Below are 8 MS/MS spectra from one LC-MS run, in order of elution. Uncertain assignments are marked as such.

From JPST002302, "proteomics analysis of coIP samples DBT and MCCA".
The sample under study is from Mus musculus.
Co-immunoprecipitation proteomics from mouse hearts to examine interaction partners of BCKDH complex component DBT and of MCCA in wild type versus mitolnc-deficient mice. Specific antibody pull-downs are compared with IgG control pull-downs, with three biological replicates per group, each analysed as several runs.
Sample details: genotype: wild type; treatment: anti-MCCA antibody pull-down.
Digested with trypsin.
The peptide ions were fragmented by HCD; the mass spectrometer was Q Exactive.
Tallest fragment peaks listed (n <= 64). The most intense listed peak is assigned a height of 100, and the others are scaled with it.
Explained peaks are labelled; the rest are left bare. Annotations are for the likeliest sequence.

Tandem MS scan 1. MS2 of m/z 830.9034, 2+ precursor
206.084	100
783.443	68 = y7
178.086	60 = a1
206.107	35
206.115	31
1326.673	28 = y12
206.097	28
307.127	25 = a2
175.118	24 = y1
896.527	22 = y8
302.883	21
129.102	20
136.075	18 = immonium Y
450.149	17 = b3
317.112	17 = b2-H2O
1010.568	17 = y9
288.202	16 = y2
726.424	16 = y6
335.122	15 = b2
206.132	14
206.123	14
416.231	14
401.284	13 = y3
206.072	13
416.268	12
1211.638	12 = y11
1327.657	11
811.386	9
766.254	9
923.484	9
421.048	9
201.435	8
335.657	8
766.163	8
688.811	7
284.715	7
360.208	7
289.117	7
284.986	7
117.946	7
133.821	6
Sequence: (ac)-YEDSNNLGTSHLLR
Posterior probability: 0.85
Runners-up: other 0.15
Mass error: +4.2 ppm | Bonds covered: 9 of 13 | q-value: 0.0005

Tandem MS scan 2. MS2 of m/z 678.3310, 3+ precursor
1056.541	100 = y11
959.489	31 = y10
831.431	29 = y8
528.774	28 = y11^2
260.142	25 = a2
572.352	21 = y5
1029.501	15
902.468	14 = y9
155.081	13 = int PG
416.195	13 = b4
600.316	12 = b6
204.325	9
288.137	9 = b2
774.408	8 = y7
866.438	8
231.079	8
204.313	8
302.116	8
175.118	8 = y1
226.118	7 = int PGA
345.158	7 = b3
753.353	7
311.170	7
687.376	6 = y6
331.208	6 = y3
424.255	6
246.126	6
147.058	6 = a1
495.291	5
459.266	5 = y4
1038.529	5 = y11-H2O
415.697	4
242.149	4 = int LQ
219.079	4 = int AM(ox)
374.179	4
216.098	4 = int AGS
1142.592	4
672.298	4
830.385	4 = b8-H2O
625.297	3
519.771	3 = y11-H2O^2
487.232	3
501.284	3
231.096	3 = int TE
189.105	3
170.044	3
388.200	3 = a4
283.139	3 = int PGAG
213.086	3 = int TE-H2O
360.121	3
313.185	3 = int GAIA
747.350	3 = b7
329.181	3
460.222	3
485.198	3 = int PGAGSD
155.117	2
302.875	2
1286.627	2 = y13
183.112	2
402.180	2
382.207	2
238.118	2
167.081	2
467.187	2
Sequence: C(pam)IGAIAM(ox)TEPGAGSDLQGVR
Posterior probability: 0.75
Runners-up: other 0.25

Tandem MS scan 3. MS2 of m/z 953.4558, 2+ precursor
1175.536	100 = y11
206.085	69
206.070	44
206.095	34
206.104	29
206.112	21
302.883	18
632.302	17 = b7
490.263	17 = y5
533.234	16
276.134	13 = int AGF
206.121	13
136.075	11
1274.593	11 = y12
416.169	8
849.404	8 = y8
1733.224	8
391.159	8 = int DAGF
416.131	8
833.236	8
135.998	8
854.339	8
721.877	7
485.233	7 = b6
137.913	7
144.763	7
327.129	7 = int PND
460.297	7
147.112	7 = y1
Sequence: AAVDAGFVPNDMQ(deam)VGQTGK
Posterior probability: 0.70
Runners-up: AAVDAGFVPN(deam)DMQVGQTGK 0.15; other 0.15
The fragments leave the site open.

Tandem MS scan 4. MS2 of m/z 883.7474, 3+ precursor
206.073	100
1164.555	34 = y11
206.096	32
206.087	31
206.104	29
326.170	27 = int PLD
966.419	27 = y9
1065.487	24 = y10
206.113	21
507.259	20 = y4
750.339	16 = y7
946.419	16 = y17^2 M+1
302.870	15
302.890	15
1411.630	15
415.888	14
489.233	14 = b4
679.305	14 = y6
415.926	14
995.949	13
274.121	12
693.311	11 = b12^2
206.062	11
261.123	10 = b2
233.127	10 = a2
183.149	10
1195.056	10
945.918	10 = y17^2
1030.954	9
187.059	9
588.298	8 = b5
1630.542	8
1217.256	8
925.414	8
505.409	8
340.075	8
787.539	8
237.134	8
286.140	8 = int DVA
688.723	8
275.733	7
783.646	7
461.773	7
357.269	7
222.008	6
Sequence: YPLDVAVTNDC(cam)HVVVTDAGDC(cam)SLK at M+1
Posterior probability: 0.85
Runners-up: other 0.15
Bonds covered: 11 of 23 | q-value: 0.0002

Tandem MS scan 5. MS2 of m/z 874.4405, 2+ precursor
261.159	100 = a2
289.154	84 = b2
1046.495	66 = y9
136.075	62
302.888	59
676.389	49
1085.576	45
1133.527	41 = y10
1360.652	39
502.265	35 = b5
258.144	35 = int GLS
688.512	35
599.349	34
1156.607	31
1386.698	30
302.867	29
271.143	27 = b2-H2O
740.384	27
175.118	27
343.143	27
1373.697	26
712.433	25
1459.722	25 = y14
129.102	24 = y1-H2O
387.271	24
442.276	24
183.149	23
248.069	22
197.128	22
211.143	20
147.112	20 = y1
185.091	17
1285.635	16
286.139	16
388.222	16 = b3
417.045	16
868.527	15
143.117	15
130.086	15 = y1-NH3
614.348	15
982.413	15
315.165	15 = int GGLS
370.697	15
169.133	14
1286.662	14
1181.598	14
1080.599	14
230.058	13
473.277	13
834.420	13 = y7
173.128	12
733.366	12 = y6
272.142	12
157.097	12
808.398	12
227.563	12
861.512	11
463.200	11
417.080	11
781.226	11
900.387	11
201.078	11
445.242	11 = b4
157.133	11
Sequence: (ac)-VFVGGLSPDTSEEQIK
Posterior probability: 0.85
Runners-up: other 0.15
Mass error: -0.7 ppm | Bonds covered: 9 of 15 | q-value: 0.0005

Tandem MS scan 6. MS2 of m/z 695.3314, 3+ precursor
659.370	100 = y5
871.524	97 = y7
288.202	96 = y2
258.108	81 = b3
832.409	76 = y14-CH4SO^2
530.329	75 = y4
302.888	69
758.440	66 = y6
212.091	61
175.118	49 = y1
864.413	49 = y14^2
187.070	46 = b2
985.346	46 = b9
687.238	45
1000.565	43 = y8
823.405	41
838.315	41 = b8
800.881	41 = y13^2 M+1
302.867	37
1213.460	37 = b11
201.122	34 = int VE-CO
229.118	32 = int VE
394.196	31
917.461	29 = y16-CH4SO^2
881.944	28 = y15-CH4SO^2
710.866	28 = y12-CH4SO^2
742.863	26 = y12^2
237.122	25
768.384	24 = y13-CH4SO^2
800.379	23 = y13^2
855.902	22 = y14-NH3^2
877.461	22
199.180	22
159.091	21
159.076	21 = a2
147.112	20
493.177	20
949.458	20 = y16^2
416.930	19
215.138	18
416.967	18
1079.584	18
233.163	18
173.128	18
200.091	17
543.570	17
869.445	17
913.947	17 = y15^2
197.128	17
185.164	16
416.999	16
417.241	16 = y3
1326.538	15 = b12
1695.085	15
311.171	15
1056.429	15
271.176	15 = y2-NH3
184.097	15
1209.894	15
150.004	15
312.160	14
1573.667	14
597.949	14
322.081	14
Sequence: ADAVQDSEM(ox)VELVELEIR with a sodium ion in place of a proton (+21.982 Da) (unlocalised)
Posterior probability: 0.90

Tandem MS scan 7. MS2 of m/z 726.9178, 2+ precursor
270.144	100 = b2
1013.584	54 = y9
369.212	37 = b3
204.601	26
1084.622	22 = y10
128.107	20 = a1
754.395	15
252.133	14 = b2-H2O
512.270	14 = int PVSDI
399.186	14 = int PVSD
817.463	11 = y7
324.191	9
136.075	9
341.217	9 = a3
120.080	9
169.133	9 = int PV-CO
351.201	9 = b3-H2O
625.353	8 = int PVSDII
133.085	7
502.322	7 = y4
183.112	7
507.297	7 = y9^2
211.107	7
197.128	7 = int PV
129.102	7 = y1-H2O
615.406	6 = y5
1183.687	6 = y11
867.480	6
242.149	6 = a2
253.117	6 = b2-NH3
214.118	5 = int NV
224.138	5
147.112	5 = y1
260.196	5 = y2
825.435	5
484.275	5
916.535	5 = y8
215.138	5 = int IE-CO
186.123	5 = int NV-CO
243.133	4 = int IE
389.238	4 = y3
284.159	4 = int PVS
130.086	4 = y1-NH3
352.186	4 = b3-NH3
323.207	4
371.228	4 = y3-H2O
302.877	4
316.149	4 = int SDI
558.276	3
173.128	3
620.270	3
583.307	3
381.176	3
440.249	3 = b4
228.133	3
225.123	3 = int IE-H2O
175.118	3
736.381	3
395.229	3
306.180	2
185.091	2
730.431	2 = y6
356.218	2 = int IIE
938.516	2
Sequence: (ac)-LNVAPVSDIIEIK
Posterior probability: 0.60
Runners-up: other 0.40

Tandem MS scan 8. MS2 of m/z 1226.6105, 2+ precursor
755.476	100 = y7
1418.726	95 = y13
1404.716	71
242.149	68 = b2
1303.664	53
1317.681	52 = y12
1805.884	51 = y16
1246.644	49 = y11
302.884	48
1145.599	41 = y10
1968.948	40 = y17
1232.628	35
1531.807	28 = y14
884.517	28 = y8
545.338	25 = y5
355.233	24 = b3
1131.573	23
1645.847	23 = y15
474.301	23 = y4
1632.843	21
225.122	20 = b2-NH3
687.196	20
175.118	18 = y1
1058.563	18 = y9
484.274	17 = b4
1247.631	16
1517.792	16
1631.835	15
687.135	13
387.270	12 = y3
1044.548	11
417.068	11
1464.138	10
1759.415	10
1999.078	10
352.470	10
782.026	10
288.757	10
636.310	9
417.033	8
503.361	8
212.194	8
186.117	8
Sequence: LQLEYC(cam)NLTATSC(pam)EPLASVLR
Posterior probability: 0.90
Mass error: -3.0 ppm | Bonds covered: 17 of 20 | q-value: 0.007